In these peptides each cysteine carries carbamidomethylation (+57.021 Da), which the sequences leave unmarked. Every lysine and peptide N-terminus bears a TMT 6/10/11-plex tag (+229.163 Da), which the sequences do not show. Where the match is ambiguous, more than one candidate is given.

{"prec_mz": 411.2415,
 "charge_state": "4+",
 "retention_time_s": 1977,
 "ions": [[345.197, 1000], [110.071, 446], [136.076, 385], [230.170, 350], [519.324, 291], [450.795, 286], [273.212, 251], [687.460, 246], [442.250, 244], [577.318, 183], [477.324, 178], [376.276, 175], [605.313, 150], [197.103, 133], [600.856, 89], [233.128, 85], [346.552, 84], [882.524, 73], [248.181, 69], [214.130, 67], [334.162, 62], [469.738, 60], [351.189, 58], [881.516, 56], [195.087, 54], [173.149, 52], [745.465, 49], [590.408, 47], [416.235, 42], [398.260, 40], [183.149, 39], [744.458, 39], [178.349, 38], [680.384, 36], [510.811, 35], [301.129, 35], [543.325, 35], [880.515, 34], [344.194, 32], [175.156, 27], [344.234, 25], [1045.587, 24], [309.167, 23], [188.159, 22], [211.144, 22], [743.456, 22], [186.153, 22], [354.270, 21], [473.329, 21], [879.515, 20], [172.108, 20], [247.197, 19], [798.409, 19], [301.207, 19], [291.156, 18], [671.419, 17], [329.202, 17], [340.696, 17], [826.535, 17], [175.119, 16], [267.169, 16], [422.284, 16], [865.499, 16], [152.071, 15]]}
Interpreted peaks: 376.276 = y1, 477.324 = y2, 590.408 = y3, 687.460 = y4, 344.234 = y4^2+, 422.284 = y5^2+, 450.795 = y6^2+, 519.324 = y7^2+, 346.552 = y7^3+, 600.856 = y8^2+, 345.197 = b1, 442.250 = b2, 605.313 = b3, 826.535 = y5-NH3, 510.811 = y7-NH3^2+, 469.738 = b6-NH3^2+, 577.318 = a3, 183.149 = PL-CO internal, 195.087 = HG internal, 211.144 = PL internal, 214.130 = GR internal, 301.129 = YH internal, 351.189 = HGR internal, 110.071 = immonium H, 136.076 = immonium Y, 230.170 = cleaved tag
Top candidate: DPYHGRPLTK
Chance of being right: 0.99
Alternative assignments: none
PTMs: only the fixed ones; Molecular formula: C69[13C]8H122N18[15N]2O19; Share of listed intensity explained: 75%; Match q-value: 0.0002; Measured neutral mass: 1640.937 Da; Stretches of unproven order: none

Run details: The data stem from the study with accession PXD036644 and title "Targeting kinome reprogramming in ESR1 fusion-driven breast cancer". Species listed for the study: Homo sapiens and Mus musculus. Experimental condition: material: patient-derived xenograft tumor; clinical group: ER-positive breast cancer; fraction: 04. Proteolytic enzyme: trypsin. Spectra were recorded on LTQ Orbitrap using HCD fragmentation.